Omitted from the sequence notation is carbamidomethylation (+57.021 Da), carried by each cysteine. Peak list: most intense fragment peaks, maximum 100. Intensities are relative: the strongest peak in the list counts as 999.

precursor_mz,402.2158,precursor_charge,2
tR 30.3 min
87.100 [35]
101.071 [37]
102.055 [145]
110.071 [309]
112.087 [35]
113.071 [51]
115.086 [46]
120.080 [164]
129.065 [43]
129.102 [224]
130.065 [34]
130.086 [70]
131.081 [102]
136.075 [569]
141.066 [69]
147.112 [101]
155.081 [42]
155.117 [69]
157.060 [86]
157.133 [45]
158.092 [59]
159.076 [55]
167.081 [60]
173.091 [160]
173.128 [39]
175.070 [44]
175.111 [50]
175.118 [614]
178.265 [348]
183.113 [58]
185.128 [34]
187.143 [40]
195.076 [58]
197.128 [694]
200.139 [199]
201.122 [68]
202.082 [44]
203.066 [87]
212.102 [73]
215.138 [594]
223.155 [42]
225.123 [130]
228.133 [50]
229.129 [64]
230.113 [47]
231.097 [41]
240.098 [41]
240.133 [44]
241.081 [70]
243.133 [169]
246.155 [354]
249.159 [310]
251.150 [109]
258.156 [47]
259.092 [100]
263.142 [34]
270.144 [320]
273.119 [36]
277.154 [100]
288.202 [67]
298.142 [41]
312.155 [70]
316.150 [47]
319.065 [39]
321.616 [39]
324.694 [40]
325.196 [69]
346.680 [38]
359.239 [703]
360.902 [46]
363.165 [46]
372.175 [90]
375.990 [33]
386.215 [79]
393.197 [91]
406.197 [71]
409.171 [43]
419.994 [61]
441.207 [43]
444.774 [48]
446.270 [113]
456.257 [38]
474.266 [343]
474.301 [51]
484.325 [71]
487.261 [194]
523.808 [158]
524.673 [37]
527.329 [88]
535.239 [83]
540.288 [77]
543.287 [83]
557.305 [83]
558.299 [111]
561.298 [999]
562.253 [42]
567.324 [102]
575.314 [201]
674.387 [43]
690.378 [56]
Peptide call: ELSDLAR 85% or EISDIAR 10%
The sequence fits with Ile and with Leu.
Mass error: -1.8 ppm; Explained intensity: 36%
Peak identities (top candidate): a1 (102.055); immonium R-NH3 (112.087); y1-NH3 (158.092); y1 (175.118); a2 (215.138); b2-H2O (225.123); y2-NH3 (229.129); b2 (243.133); y2 (246.155); b3-H2O (312.155); LSD internal (316.150); y3 (359.239); y4-H2O (456.257); y4 (474.266); y5-H2O (543.287); y5 (561.298); y6 (674.387)

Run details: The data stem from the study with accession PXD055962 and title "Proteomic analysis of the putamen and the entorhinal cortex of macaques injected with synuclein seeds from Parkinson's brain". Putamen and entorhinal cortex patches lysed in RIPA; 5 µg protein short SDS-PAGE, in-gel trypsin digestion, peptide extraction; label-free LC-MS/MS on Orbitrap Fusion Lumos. Recorded for this sample: organism: Papio (baboon). Digestion enzyme: trypsin. Instrument and fragmentation method: Orbitrap Fusion Lumos, HCD.